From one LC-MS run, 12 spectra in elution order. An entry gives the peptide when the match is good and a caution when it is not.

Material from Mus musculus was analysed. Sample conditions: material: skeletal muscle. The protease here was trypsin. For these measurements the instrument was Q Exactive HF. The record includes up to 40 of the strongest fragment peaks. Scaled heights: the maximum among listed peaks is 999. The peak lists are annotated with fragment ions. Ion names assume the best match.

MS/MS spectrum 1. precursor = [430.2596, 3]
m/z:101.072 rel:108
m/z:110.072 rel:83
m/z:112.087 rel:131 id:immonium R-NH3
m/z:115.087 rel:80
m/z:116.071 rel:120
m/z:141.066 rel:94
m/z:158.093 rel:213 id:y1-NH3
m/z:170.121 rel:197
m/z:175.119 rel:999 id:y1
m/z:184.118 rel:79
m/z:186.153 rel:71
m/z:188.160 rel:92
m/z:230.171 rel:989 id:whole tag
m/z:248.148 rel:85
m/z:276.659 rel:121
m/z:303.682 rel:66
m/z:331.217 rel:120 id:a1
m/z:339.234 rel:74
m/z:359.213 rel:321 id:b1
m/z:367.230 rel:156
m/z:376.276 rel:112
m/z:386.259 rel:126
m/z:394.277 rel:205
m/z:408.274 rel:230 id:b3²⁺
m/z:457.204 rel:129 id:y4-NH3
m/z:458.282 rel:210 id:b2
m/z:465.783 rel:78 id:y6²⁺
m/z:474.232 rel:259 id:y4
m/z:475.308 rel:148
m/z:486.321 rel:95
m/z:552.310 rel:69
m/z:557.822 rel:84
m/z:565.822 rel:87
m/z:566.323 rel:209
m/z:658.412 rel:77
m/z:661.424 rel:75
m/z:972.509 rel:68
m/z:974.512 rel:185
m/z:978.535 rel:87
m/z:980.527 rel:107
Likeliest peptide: [TMT6plex]-EVK[TMT6plex]PSDR [0.95]
PTMs: a TMT 6/10/11-plex tag on the N-terminus and a TMT 6/10/11-plex tag on K3
Backbone bonds with an ion: 4 of 6
Source protein: Titin (Ttn, A2ASS6)
Neutral mass: 1287.757 Da

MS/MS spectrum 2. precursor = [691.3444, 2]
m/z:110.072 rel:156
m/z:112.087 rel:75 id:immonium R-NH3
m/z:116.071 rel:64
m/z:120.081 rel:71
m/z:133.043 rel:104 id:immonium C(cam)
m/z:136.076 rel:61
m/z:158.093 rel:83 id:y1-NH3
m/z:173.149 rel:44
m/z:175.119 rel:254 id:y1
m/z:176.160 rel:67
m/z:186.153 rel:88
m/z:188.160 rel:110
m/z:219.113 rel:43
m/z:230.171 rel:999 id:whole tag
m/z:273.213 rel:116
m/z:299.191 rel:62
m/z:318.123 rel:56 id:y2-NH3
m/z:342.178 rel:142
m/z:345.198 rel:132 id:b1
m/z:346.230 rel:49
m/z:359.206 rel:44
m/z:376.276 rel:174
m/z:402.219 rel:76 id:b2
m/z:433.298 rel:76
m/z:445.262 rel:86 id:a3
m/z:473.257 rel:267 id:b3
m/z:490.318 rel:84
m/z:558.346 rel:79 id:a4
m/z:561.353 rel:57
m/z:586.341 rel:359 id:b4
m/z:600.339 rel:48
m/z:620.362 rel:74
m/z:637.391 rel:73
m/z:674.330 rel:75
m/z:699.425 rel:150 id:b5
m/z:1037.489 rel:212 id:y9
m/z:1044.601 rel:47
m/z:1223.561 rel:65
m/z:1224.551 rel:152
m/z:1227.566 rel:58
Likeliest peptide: [TMT6plex]-DGALIC[Carbamidomethyl]TSC[Carbamidomethyl]R [0.99]
PTMs: a TMT 6/10/11-plex tag on the N-terminus, carbamidomethylation on C6 and carbamidomethylation on C9
Backbone bonds with an ion: 6 of 9
Source protein: Coronin-1A (Coro1a, O89053)
Neutral mass: 1380.674 Da

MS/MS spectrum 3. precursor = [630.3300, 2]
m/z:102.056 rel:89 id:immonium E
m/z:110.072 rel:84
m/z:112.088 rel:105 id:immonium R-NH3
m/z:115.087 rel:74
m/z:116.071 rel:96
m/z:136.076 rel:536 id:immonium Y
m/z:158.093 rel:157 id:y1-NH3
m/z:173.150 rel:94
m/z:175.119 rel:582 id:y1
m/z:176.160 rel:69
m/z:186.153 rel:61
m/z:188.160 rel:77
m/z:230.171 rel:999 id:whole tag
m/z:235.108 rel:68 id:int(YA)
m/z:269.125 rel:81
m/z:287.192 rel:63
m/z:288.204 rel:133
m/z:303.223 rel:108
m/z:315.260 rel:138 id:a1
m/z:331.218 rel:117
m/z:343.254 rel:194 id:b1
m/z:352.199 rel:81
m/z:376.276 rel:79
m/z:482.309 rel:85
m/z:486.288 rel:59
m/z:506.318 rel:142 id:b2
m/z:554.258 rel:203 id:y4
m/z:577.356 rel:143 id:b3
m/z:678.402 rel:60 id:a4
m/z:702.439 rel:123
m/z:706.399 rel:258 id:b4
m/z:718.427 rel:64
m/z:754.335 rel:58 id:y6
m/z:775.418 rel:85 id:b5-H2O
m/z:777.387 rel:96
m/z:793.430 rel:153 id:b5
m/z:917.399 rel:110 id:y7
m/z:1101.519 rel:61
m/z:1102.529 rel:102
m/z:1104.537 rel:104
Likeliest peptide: [TMT6plex]-LYAESYER [0.99]
PTMs: a TMT 6/10/11-plex tag on the N-terminus
Backbone bonds with an ion: 6 of 7
Source protein: Phosphoglucomutase-like protein 5 (Pgm5, Q8BZF8)
Neutral mass: 1258.645 Da

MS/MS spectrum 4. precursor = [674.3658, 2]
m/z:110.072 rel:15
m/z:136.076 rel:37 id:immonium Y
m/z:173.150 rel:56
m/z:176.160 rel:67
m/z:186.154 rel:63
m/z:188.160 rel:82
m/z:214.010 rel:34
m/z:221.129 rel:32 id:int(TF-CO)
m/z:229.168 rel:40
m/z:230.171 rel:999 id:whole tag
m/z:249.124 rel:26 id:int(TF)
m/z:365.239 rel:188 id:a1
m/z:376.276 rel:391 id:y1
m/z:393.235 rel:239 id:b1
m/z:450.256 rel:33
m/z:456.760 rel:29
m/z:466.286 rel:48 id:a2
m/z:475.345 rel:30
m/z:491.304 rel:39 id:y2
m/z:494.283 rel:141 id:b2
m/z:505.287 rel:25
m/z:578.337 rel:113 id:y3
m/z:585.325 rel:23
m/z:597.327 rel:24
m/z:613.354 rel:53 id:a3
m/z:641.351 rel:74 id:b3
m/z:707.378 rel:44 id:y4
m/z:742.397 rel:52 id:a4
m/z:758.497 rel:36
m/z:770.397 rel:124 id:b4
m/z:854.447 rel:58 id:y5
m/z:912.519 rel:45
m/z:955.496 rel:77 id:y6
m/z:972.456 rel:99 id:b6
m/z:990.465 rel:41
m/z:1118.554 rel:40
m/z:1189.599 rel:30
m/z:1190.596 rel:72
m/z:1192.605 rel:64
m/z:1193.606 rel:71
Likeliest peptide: [TMT6plex]-YTFESDK[TMT6plex] [0.99]
PTMs: a TMT 6/10/11-plex tag on the N-terminus and a TMT 6/10/11-plex tag on K7
Backbone bonds with an ion: 6 of 6
Source protein: Titin (Ttn, A2ASS6)
Neutral mass: 1346.717 Da

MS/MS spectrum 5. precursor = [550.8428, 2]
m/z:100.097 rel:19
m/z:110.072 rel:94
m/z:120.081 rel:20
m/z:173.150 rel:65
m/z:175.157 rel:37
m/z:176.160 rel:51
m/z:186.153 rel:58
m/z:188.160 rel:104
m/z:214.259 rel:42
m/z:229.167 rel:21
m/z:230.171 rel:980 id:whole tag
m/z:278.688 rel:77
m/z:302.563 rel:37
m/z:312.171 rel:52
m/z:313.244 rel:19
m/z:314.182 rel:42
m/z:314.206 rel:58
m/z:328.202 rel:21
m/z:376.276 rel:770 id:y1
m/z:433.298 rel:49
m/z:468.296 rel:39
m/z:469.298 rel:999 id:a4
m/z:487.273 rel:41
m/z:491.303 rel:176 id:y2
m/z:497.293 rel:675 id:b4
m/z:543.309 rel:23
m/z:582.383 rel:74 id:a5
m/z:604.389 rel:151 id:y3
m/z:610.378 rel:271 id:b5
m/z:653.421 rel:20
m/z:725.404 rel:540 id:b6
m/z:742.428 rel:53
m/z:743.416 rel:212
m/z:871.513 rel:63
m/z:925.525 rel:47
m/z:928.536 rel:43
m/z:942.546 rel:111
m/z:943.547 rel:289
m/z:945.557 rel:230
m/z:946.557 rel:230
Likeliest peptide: [Acetyl]-VLELLDK[TMT6plex] [0.75]
Neutral mass: 1099.671 Da

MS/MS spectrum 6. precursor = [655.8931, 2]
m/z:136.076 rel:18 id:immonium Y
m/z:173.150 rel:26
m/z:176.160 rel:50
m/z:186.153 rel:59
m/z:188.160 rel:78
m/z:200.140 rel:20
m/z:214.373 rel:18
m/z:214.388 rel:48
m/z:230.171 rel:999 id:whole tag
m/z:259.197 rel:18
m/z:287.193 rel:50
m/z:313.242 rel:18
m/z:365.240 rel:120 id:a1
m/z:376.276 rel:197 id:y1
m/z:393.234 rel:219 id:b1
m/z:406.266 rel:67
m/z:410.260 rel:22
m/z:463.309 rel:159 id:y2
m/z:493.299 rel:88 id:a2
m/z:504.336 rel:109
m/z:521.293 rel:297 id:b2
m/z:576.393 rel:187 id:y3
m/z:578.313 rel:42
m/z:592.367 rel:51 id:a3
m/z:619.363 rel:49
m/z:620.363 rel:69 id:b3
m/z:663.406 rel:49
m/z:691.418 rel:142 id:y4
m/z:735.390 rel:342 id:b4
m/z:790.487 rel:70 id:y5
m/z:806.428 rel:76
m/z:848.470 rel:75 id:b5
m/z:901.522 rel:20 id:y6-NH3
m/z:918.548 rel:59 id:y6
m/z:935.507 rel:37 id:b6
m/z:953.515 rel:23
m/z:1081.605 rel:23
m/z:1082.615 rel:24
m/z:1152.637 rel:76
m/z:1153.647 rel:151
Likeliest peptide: [TMT6plex]-YQVDLSK[TMT6plex] [0.99]
PTMs: a TMT 6/10/11-plex tag on the N-terminus and a TMT 6/10/11-plex tag on K7
Backbone bonds with an ion: 6 of 6
Source protein: Sodium/potassium-transporting ATPase subunit alpha-2 (Atp1a2, Q6PIE5)
Neutral mass: 1309.772 Da
Another precursor seems to contribute: [TMT6plex]-GFSGLDGAK[TMT6plex] (2+, m/z 655.38): y3 504.336, b4 578.313, y4 619.363, b6 806.428

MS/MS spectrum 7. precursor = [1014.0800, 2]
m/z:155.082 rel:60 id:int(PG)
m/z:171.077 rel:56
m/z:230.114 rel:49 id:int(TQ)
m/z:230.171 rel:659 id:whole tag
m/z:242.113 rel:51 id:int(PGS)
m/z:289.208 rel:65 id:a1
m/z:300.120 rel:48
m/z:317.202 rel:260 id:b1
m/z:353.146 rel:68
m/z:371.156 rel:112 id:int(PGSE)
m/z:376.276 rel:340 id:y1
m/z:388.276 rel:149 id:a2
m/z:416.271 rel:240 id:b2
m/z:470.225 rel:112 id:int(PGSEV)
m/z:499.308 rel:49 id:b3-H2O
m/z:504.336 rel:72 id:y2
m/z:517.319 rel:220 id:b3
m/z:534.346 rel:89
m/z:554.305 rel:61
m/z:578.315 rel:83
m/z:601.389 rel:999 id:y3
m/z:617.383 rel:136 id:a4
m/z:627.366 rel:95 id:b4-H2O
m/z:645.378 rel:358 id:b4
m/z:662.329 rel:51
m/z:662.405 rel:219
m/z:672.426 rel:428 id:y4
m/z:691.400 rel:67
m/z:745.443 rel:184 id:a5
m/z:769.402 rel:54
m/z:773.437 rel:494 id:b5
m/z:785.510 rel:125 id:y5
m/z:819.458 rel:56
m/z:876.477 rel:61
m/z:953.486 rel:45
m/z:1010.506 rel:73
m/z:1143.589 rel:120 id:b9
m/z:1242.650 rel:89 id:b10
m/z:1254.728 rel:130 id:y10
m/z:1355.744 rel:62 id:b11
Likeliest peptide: [TMT6plex]-SVTQQPGSEVIAPQK[TMT6plex] [0.99]
PTMs: a TMT 6/10/11-plex tag on the N-terminus and a TMT 6/10/11-plex tag on K15
Backbone bonds with an ion: 11 of 14
Source protein: Valine--tRNA ligase (Vars1, Q9Z1Q9)
Neutral mass: 2026.145 Da

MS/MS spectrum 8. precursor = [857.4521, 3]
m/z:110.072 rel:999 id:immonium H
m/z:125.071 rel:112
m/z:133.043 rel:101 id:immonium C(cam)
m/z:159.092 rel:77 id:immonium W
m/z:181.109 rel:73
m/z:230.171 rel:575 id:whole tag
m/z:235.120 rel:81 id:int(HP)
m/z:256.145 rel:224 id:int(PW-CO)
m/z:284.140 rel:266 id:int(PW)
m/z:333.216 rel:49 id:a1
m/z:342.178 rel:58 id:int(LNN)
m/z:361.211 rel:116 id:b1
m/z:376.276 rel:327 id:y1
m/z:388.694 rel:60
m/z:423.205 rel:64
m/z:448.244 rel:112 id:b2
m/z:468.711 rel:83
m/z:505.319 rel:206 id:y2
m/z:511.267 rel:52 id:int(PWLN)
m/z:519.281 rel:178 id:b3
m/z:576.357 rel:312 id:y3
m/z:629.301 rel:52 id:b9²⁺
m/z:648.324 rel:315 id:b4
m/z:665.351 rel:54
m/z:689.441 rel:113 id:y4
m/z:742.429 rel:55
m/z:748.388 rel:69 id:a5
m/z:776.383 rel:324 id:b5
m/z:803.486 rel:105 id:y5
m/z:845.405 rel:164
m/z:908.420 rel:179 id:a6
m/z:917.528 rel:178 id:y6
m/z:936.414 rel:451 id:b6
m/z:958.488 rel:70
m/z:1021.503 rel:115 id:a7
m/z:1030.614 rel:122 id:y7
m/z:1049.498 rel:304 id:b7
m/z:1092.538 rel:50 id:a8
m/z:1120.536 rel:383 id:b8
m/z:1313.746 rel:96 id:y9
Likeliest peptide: [TMT6plex]-MSAEQC[Carbamidomethyl]LAHPWLNNLAEK[TMT6plex] [0.99]
PTMs: a TMT 6/10/11-plex tag on the N-terminus, carbamidomethylation on C6 and a TMT 6/10/11-plex tag on K18
Backbone bonds with an ion: 16 of 17
Source protein: Myosin light chain kinase 2, skeletal/cardiac muscle (Mylk2, Q8VCR8)
Neutral mass: 2569.334 Da

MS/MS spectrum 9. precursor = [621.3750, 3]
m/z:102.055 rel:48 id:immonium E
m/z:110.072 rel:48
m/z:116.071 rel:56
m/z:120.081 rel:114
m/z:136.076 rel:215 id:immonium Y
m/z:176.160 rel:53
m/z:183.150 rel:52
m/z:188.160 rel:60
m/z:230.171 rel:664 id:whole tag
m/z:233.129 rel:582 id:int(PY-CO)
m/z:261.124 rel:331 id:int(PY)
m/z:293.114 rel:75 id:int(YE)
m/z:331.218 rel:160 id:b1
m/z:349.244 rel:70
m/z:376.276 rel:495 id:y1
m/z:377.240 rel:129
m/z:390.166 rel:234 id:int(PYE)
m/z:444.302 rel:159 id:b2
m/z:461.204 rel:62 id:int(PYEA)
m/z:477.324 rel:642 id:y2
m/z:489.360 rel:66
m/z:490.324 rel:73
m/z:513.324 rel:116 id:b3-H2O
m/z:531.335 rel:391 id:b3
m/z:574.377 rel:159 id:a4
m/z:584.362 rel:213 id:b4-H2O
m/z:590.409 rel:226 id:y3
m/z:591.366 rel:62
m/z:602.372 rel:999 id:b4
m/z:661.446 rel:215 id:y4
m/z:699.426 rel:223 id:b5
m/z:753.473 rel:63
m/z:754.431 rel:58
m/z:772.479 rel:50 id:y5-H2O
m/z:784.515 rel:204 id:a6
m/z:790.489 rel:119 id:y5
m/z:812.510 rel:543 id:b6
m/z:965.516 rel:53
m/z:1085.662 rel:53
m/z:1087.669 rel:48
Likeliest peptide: [TMT6plex]-TISAPLPYEALTK[TMT6plex] [0.99]
PTMs: a TMT 6/10/11-plex tag on the N-terminus and a TMT 6/10/11-plex tag on K13
Backbone bonds with an ion: 11 of 12
Source protein: Phosphorylase b kinase regulatory subunit alpha, skeletal muscle isoform (Phka1, P18826)
Neutral mass: 1861.103 Da

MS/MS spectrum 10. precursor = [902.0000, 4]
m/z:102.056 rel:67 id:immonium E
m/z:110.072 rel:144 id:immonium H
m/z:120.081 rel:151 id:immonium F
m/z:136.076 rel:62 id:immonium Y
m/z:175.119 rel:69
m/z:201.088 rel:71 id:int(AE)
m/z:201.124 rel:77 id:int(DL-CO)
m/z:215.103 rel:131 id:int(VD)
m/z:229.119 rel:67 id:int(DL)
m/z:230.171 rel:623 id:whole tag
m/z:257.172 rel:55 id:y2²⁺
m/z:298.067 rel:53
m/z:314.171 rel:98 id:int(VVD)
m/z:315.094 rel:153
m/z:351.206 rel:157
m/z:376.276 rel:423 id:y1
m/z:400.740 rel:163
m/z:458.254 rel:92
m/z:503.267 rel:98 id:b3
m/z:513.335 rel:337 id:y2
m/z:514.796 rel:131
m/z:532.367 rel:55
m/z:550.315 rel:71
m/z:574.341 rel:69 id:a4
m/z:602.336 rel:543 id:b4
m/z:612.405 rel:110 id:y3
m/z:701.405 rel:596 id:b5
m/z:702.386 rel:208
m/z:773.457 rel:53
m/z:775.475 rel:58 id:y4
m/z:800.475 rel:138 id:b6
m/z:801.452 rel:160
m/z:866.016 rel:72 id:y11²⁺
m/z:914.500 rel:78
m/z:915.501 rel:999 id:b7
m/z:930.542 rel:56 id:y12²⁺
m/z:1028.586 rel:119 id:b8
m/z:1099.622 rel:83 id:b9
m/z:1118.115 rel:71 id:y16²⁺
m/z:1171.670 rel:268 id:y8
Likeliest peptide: [TMT6plex]-EGSVVVDLAAEAGGNFETTK[TMT6plex]PGELYVHK[TMT6plex] [0.99]
PTMs: a TMT 6/10/11-plex tag on the N-terminus, a TMT 6/10/11-plex tag on K20 and a TMT 6/10/11-plex tag on K28
Backbone bonds with an ion: 15 of 27
Source protein: NAD(P) transhydrogenase, mitochondrial (Nnt, Q61941)
Neutral mass: 3603.971 Da

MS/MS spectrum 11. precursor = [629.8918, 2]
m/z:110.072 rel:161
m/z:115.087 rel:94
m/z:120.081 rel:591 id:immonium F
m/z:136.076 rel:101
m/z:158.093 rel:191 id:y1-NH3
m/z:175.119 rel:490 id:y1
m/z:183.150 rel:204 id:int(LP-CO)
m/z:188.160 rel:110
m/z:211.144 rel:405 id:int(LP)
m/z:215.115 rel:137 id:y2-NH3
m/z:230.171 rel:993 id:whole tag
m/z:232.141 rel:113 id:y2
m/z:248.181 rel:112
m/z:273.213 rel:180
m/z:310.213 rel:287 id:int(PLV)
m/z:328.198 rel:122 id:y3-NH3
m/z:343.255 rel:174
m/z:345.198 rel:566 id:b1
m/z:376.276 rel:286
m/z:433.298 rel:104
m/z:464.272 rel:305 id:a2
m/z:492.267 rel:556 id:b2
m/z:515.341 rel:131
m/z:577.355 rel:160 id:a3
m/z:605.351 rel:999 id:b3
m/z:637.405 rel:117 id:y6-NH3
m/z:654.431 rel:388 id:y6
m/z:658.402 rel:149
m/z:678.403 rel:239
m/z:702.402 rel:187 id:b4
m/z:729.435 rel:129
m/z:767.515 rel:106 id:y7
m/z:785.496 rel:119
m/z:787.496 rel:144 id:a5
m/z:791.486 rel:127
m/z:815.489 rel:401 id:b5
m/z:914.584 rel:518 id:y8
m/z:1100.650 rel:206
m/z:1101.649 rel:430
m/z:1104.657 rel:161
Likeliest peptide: [TMT6plex]-DFLPLVLGR [0.99]
PTMs: a TMT 6/10/11-plex tag on the N-terminus
Backbone bonds with an ion: 7 of 8
Source protein: Eosinophil peroxidase (Epx, P49290)
Neutral mass: 1257.769 Da

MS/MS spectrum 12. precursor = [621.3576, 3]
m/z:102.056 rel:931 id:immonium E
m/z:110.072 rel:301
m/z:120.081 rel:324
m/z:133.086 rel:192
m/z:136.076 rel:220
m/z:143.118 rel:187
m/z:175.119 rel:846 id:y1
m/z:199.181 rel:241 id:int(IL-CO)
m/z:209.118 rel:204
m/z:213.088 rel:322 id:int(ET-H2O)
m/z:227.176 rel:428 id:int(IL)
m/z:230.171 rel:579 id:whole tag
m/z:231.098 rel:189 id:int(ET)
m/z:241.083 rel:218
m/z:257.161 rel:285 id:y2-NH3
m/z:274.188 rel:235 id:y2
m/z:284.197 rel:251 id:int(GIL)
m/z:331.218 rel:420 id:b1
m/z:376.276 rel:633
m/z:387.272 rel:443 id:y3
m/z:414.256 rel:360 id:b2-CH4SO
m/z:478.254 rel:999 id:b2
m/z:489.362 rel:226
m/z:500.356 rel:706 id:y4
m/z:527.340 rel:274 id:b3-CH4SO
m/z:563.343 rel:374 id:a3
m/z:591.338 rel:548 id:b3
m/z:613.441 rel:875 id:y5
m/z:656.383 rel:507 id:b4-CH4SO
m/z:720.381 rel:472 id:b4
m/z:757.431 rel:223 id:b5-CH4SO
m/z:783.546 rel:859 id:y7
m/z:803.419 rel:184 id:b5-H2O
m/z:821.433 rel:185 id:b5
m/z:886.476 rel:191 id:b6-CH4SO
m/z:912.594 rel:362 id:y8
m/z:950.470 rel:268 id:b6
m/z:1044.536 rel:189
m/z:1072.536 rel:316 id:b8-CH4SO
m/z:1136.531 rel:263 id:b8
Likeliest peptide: [TMT6plex]-TM[Oxidation]LETEEGILLLVR [0.99]
PTMs: a TMT 6/10/11-plex tag on the N-terminus and oxidation on M2
Backbone bonds with an ion: 13 of 13
Source protein: Protein diaphanous homolog 1 (Diaph1, O08808)
Neutral mass: 1861.051 Da